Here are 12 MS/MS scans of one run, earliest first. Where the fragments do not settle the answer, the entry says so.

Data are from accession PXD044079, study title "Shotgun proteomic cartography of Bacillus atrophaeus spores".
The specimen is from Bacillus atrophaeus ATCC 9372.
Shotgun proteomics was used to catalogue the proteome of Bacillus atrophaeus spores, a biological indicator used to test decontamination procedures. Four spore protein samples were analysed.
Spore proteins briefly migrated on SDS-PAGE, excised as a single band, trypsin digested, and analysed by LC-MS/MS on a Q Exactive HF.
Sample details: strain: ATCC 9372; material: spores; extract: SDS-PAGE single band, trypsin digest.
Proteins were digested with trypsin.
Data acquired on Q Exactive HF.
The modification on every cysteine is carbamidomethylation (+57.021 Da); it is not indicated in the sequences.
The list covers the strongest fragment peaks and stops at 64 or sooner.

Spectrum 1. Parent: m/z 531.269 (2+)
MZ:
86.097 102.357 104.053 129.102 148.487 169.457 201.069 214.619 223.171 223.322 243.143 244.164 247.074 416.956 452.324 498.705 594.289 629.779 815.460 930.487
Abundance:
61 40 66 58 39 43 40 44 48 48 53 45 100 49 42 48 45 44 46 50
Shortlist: {"MDETVNKPK": "highly likely, 90%"}
Explained intensity: 36%
Ion assignments:
- 104.05: imm. M
- 129.10: y1-H2O
- 244.16: y2
- 247.07: b2
- 815.46: y7
- 930.49: y8

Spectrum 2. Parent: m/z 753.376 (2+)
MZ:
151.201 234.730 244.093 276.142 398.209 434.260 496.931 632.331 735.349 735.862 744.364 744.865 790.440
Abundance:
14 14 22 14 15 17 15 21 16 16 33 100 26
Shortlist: {"QDNETKEQVSSLK": "highly likely, 90%"}
Explained intensity: 61%
Ion assignments:
- 244.09: b2
- 434.26: y4
- 744.36: parent-H2O(2+)
- 744.87: parent-NH3(2+)
- 790.44: y7

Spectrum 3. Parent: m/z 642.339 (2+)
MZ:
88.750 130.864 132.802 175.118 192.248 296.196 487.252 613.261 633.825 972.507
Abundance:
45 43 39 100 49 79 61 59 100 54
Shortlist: {"REETIELTHR": "about even, 60%"}
Ion assignments:
- 175.12: y1
- 633.83: parent-NH3(2+)
- 972.51: b8

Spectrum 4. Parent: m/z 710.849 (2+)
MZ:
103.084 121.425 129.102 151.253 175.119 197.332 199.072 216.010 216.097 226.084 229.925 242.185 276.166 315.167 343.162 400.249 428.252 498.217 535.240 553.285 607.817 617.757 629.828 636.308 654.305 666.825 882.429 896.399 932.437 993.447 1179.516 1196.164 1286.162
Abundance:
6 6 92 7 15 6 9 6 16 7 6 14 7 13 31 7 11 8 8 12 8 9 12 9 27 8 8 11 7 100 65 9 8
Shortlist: {"IKGEPEMTCVTR": "almost certain, 99%"}
Explained intensity: 48%
Ion assignments:
- 175.12: y1
- 242.19: b2
- 276.17: y2
- 315.17: KGE internal
- 428.25: b4
- 636.31: y5
- 654.31: y11(2+)
- 896.40: y7
- 993.45: y8
- 1179.52: y10

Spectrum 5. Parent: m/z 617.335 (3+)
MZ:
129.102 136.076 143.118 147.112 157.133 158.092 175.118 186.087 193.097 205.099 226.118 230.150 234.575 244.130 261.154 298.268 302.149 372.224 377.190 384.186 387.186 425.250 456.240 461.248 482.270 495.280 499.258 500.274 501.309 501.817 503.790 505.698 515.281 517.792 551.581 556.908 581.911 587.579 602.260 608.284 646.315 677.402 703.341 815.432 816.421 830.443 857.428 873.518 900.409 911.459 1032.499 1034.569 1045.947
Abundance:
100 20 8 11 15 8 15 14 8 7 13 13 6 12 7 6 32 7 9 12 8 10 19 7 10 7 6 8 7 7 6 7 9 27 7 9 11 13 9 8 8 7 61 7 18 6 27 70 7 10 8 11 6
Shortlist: {"LKHSQALANALGTDKPW": "highly likely, 90%"}
Explained intensity: 25%
Ion assignments:
- 205.10: y1
- 302.15: y2
- 387.19: LGTD internal
- 425.25: b8(2+)
- 482.27: b9(2+)
- 517.79: b10(2+)
- 646.32: y5
- 703.34: y6
- 816.42: y7
- 1034.57: b10

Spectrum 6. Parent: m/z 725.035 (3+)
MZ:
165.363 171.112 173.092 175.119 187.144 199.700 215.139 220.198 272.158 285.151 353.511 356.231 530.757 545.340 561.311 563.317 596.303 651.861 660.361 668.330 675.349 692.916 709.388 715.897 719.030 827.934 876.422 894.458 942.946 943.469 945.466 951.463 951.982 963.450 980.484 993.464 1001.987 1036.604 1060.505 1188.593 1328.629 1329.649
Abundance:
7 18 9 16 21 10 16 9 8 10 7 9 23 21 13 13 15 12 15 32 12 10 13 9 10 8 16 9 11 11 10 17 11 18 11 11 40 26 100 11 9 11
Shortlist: {"GLTDDQLNKKPSADEWSIR": "highly likely, 90%"}
Explained intensity: 59%
Ion assignments:
- 171.11: b2
- 175.12: y1
- 187.14: LT-CO internal
- 215.14: LT internal
- 272.16: b3
- 530.76: y9(2+)
- 561.31: y4
- 668.33: y17(3+)
- 719.03: parent-H2O(3+)
- 827.93: y14-NH3(2+)
- 876.42: y7
- 942.95: y16-NH3(2+)
- 951.46: y16(2+)
- 963.45: y8
- 993.46: y17-NH3(2+)
- 1001.99: y17(2+)
- 1060.51: y9
- 1188.59: y10

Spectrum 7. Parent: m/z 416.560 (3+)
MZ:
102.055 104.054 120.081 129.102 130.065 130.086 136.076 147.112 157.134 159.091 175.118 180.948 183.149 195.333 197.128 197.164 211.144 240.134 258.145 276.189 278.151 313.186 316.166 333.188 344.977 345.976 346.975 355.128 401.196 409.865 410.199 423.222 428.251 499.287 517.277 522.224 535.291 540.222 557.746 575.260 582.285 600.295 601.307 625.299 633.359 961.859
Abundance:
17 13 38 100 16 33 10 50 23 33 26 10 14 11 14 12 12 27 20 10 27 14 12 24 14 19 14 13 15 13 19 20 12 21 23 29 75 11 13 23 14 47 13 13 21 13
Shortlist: {"NKLDEIGSLMK": "highly likely, 90%"}
Explained intensity: 44%
Ion assignments:
- 102.06: imm. E
- 104.05: imm. M
- 129.10: y1-H2O
- 130.09: y1-NH3
- 147.11: y1
- 240.13: IGS-H2O internal
- 258.15: IGS internal
- 278.15: y2
- 517.28: y5-H2O
- 535.29: y5
- 582.29: b5-H2O
- 600.30: b5

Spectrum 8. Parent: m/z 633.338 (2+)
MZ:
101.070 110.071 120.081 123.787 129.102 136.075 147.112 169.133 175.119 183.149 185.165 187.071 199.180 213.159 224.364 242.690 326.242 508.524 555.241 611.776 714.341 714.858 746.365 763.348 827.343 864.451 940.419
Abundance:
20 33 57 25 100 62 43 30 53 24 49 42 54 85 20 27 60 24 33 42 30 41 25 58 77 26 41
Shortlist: {"LVLIGGGYGNM(ox)R": "highly likely, 90%"}
Explained intensity: 41%
Ion assignments:
- 136.08: imm. Y
- 175.12: y1
- 185.17: a2
- 213.16: b2
- 326.24: b3
- 763.35: y8-CH4SO
- 827.34: y8
- 940.42: y9

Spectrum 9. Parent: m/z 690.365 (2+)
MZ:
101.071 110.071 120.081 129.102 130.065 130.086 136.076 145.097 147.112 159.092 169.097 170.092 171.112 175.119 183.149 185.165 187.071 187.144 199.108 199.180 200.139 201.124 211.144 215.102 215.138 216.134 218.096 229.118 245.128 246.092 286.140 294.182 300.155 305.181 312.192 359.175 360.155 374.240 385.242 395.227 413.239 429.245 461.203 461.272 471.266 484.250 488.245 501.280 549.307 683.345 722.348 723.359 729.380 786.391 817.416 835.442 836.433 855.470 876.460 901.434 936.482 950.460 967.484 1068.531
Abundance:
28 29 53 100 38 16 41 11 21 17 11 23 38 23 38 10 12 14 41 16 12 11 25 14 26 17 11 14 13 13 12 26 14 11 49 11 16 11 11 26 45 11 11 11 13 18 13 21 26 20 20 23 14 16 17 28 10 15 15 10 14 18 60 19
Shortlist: {"TPITPFDFSKLN": "almost certain, 99%"}
Explained intensity: 37%
Ion assignments:
- 120.08: imm. F
- 171.11: a2
- 199.11: b2
- 229.12: y2-NH3
- 294.18: b3-H2O
- 312.19: b3
- 360.16: PFD internal
- 374.24: y3
- 385.24: a4
- 395.23: b4-H2O
- 413.24: b4
- 461.20: TPFD internal
- 461.27: y4
- 484.25: y8(2+)
- 722.35: PFDFSK internal
- 723.36: y6
- 901.43: b8-H2O
- 950.46: y8-NH3
- 967.48: y8
- 1068.53: y9

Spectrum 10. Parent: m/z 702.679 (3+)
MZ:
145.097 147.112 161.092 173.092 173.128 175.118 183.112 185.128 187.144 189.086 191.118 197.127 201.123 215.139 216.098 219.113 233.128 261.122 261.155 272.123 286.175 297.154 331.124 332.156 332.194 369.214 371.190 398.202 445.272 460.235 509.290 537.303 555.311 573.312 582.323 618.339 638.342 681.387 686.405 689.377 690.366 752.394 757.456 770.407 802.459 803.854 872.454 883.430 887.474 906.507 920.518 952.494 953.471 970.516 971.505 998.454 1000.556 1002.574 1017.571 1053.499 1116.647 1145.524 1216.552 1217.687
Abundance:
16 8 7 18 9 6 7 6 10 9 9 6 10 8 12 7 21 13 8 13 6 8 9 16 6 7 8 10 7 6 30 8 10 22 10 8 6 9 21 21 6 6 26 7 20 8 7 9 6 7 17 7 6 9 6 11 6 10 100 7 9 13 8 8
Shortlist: {"TALTIGADFAFDSYGDWKK": "highly likely, 90%"}
Explained intensity: 15%
Ion assignments:
- 145.10: a2
- 147.11: y1
- 173.09: b2
- 286.18: b3
- 369.21: b4-H2O
- 803.85: y14(2+)
- 872.45: b9-H2O
- 883.43: y7
- 998.45: y8
- 1145.52: y9
- 1216.55: y10
Looks chimeric with: TSTVALTNVTVPYALQIANK/3 at m/z 702.06, with b2 189.09, y2 261.16, y3 332.19, y4 445.27, b5 460.24, y7 757.46, b9 887.47, y8 920.52, y9 1017.57, y11 1217.69

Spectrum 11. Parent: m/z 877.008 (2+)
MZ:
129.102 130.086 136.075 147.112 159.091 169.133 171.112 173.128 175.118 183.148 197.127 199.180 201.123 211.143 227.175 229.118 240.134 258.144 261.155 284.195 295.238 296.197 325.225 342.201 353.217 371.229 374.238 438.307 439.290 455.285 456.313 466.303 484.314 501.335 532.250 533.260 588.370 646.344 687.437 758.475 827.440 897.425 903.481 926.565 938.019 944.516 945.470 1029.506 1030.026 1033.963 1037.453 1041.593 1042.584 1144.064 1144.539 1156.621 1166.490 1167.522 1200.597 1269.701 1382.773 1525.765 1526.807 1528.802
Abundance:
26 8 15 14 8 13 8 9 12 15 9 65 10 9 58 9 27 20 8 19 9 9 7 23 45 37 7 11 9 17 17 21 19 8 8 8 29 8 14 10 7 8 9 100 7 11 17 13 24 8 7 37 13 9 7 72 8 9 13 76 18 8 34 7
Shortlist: {"LLGSILDDPAAVSQLLK": "almost certain, 99%"}
Explained intensity: 67%
Ion assignments:
- 129.10: y1-H2O
- 130.09: y1-NH3
- 147.11: y1
- 171.11: LG internal
- 173.13: SI-CO internal
- 199.18: a2
- 201.12: SI internal
- 227.18: b2
- 229.12: LD internal
- 240.13: PAA internal
- 258.14: LGS internal
- 284.20: b3
- 342.20: ILD internal
- 353.22: b4-H2O
- 371.23: b4
- 456.31: a5
- 466.30: b5-H2O
- 484.31: b5
- 501.34: y4
- 588.37: y5
- 687.44: y6
- 758.48: y7
- 827.44: b8
- 926.57: y9
- 1041.59: y10
- 1156.62: y11
- 1269.70: y12
- 1382.77: y13

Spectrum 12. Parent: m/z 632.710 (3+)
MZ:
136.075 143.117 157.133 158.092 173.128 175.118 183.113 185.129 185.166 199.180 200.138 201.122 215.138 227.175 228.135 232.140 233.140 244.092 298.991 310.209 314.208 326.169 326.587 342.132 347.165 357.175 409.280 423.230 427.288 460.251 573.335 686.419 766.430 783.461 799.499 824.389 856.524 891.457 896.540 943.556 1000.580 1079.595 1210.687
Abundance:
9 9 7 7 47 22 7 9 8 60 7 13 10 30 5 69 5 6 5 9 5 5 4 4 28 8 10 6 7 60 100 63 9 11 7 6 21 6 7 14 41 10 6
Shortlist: {"LLTVIENIGSGLILIDGR": "almost certain, 99%"}
Explained intensity: 89%
Ion assignments:
- 158.09: y1-NH3
- 173.13: TV-CO internal
- 175.12: y1
- 183.11: TV-H2O internal
- 199.18: a2
- 200.14: NI-CO internal
- 201.12: TV internal
- 215.14: LT internal
- 227.18: b2
- 228.14: NI internal
- 232.14: y2
- 244.09: EN internal
- 310.21: b3-H2O
- 314.21: LTV internal
- 347.17: y3
- 357.18: IEN internal
- 409.28: b4-H2O
- 427.29: b4
- 460.25: y4
- 573.34: y5
- 686.42: y6
- 766.43: b7-NH3
- 783.46: b7
- 799.50: y7
- 856.52: y8
- 896.54: b8
- 943.56: y9
- 1000.58: y10
- 1079.60: b11-H2O
- 1210.69: b12